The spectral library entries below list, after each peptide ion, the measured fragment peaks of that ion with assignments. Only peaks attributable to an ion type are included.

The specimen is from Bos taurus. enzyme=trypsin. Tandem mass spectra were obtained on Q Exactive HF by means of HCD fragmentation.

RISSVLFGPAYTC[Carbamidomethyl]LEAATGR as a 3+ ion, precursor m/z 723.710
175.1185 841 y1
333.1876 388 y3
404.2216 424 y4
475.2597 803 y5
543.3242 461 b5
604.3038 778 y6
656.4043 840 b6
717.3899 598 y7
803.4678 612 b7
860.4953 999 b8
877.4212 881 y8
978.4536 950 y9
1028.5807 493 b10
1029.5891 522 b10 iso1
1366.6158 452 y13
Conf.: 0.99